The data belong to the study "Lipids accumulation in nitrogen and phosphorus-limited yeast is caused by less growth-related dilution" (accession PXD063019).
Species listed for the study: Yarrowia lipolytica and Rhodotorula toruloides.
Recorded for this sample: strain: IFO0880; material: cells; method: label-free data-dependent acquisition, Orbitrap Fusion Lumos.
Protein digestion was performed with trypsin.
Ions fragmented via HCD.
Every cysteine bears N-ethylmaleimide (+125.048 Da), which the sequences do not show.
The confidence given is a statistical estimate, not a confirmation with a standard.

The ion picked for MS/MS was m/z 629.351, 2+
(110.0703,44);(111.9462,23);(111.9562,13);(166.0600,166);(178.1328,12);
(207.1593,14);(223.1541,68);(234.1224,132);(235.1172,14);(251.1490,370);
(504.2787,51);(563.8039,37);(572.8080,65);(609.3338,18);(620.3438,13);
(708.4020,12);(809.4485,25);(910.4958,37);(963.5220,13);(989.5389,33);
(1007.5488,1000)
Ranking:
#1 IHPTTVITGYR (very strong, 99%)
Mods: none
Molecular formula: C57H92N16O16
Monoisotopic mass: 1256.6877 Da
Explained intensity: 83%
Bond coverage: 6 of 10
Fragment assignments: {"immonium H": 110.07, "a2": 223.15, "int HP": 235.12, "b2": 251.15, "y9++": 504.28, "y10-H2O++": 563.80, "y10++": 572.81, "y5": 609.33, "parent-H2O++": 620.34, "y6": 708.40, "y7": 809.45, "y8": 910.50, "y9-H2O": 989.54, "y9": 1007.55}